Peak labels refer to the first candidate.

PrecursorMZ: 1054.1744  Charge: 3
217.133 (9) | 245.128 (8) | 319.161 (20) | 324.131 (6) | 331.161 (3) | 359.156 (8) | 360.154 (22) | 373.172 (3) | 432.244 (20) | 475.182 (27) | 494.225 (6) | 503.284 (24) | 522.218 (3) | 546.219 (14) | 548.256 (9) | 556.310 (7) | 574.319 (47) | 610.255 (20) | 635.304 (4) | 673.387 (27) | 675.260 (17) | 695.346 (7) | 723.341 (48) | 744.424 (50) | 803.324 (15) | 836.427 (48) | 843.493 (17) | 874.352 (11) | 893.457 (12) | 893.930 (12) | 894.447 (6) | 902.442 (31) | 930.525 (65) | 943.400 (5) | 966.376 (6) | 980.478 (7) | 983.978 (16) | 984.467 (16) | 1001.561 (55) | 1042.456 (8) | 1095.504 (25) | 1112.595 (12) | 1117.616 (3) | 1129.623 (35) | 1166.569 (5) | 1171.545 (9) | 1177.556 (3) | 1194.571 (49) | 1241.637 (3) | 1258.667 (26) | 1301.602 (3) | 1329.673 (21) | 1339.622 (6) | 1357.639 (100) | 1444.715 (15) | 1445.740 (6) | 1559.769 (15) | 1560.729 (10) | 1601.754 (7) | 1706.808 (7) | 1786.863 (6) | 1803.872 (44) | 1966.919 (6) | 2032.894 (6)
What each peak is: 319.161 = y3 +DGK, 432.244 = y4 +L, 503.284 = y5 +A, 574.319 = y6 +A, 673.387 = y7 +V, 744.424 = y8 +A, 843.493 = y9 +V, 930.525 = y10 +S, 1001.561 = y11 +A, 1129.623 = y12 +Q, 1258.667 = y13 +E, 1444.715 = y15 +DA, 1559.769 = y16 +D, 1706.808 = y17 +F, 1803.872 = y18 +P, 902.442 = y18^2, 1966.919 = y19 +Y, 983.978 = y19^2, 324.131 = b3 +GHE, 610.255 = b6 +TGQ, 723.341 = b7 +I, 836.427 = b8 +I, 893.457 = b9 +G, 980.478 = b10 +S, 1095.504 = b11 +D, 548.256 = b11^2, 1194.571 = b12 +V, 1357.639 = b13 +Y, 1601.754 = b15 +PF, 556.310 = y6-H2O, 1112.595 = y12-NH3, 1241.637 = y13-NH3, 1786.863 = y18-NH3, 893.930 = y18-NH3^2, 1177.556 = b12-NH3, 1339.622 = b13-H2O, 695.346 = a7, 217.133 = internal PF-CO, 245.128 = internal PF, 359.156 = internal GSDV, 360.154 = internal PFD, 373.172 = internal IGSD, 475.182 = internal PFDD, 546.219 = internal PFDDA, 675.260 = internal PFDDAE
Best match: GHETGQIIGSDVYPFDDAEQASVAVAALDGK
Posterior probability: 99%
Other candidates: -
Precursor error: +0.5 ppm | Share of listed intensity explained: 87% | Taxon: Paracoccus denitrificans | Order taken from the database: G1-E3, T4-Q6, D17-A18, D29-K31

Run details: The sample under study is from Paracoccus denitrificans SD1. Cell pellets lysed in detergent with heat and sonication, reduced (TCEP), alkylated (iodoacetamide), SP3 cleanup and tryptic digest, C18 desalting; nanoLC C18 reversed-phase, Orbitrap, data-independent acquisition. Sample conditions: material: cells. Proteolysis was carried out with trypsin. Instrument: Orbitrap Exploris 480, HCD.